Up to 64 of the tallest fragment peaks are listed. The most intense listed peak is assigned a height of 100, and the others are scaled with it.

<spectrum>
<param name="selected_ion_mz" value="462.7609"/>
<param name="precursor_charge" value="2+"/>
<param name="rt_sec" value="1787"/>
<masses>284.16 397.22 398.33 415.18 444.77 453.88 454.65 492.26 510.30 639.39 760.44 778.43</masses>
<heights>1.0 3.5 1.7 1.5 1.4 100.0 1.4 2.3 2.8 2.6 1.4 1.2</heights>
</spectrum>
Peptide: EGVEILHK
Probability correct: 0.99
Formula: C41H69N11O13
Mass error: -0.4 ppm
Explained intensity: 90%
Protein's organism: Clostridioides difficile
Neutral mass: 923.507 Da
Order not fixed by the main ion series: E1-V3, H7-K8
Assigned peaks:
precursor-H2O++: 453.88
y5: 639.39
y4-H2O: 492.26
b4: 415.18
b7-H2O: 760.44
y2: 284.16

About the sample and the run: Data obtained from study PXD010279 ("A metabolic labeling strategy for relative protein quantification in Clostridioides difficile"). Biological source: Clostridioides difficile 630. Conditions of this sample: strain: 630Δerm; material: cells; extract: cytosolic protein fraction; medium: brain heart infusion (BHI) complex medium; time: late exponential phase; internal standard: 15N-labelled cells grown on 15N-CDCM. Enzyme used for proteolysis: trypsin. Which instrument and fragmentation? LTQ Orbitrap Velos and CID. Fragment m/z values are accurate only to about 0.5.